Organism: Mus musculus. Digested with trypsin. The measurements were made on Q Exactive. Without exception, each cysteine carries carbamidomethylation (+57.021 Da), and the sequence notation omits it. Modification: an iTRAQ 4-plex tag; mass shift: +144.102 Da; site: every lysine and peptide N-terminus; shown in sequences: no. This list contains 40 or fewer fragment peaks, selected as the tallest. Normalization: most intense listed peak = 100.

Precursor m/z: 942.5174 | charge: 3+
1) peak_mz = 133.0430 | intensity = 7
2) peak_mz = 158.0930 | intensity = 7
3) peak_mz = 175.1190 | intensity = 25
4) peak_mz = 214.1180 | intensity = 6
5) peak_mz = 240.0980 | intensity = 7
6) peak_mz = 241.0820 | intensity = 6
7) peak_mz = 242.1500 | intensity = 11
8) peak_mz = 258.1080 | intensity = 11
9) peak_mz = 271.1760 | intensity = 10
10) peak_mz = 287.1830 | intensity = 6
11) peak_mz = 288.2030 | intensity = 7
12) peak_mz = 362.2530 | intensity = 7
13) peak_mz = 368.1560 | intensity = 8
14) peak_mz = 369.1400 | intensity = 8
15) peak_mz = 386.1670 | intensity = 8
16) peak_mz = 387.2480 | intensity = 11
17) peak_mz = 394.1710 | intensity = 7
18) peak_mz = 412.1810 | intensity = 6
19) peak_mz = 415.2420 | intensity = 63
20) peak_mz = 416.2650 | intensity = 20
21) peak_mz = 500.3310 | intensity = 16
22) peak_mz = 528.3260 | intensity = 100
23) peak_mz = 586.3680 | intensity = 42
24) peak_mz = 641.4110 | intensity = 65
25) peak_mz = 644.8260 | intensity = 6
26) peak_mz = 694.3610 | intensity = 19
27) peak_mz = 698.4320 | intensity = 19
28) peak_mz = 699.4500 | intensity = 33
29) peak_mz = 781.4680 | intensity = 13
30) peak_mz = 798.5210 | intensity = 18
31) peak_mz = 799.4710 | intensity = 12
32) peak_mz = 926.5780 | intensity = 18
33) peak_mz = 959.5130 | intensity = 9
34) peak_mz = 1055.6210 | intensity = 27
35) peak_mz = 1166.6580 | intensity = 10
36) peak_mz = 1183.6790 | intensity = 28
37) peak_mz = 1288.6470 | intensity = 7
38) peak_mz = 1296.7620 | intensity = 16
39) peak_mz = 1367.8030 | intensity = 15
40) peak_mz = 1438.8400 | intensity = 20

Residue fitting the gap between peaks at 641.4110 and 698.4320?
That is a gap of 57.0210, so it matches glycine (G) (residue mass 57.0215).

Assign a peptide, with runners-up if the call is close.
AAQLIGTCSQNVAAIQEQVLGLGALR, 0.99

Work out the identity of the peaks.
133.0430 = C(cam) immonium; 158.0930 = y1-NH3; 175.1190 = y1; 214.1180 = int NV; 240.0980 = int QE-H2O; 242.1500 = int QL; 258.1080 = int QE; 271.1760 = y2-NH3; 287.1830 = b2; 288.2030 = y2; 368.1560 = int QEQ-H2O; 386.1670 = int QEQ; 387.2480 = a3; 415.2420 = b3; 416.2650 = y4; 500.3310 = a4; 528.3260 = b4; 586.3680 = y6; 641.4110 = b5; 698.4320 = b6; 699.4500 = y7; 781.4680 = b7-H2O; 798.5210 = y8; 926.5780 = y9; 959.5130 = b8; 1055.6210 = y10; 1166.6580 = y11-NH3; 1183.6790 = y11; 1288.6470 = b11; 1296.7620 = y12; 1367.8030 = y13; 1438.8400 = y14

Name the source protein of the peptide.
Hsp70-binding protein 1 (Hspbp1, Q99P31), residues 163 to 188.

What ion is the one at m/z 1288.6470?
That peak, m/z 1288.6470, is b11: the first 11 residues (AAQLIGTCSQN), charge 1+.

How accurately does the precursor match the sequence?
Calculated m/z: 942.5190; error: -1.7 ppm.